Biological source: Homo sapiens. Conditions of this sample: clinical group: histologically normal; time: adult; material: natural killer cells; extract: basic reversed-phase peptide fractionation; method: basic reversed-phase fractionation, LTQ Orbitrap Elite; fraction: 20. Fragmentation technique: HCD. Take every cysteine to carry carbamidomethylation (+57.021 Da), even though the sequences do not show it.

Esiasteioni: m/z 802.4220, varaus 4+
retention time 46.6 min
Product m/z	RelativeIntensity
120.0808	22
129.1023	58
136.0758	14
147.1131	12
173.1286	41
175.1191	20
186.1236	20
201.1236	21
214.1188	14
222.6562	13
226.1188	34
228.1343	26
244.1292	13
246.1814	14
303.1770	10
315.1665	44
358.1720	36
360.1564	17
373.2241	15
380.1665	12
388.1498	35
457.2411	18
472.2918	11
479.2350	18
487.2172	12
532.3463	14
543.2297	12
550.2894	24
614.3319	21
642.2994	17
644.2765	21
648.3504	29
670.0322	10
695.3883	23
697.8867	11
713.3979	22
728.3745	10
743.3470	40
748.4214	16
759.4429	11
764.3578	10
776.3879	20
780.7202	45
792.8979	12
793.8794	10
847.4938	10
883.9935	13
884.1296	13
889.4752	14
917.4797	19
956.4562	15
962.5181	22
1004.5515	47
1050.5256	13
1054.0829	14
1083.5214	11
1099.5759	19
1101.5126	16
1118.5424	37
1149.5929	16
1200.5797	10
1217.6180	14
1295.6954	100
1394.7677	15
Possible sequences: {"[+43.0058]-SLNVTYGGHQVPGSPFKVPVHDVTDASKVK": "99%"}
Formula: C143H224N40O44 | Mass error: +2.1 ppm | Protein's organism: Homo sapiens
Annotation: 120.0808 imm F, 129.1023 y1-H2O, 136.0758 imm Y, 147.1131 y1, 226.1188 b2-H2O, 244.1292 b2, 246.1814 y2, 315.1665 int. NVT, 358.1720 b3, 373.2241 int. PFK, 380.1665 int. GGHQ, 457.2411 b4, 472.2918 int. PFKV, 532.3463 y5, 550.2894 y10^2, 614.3319 int. PGSPFK, 648.3504 y12^2, 670.0322 y19^3, 697.8867 y13^2, 748.4214 y7, 847.4938 y8, 883.9935 y16^2, 917.4797 y26^3, 962.5181 y9, 1004.5515 y19^2, 1054.0829 y20^2, 1099.5759 y10, 1295.6954 y12, 1394.7677 y13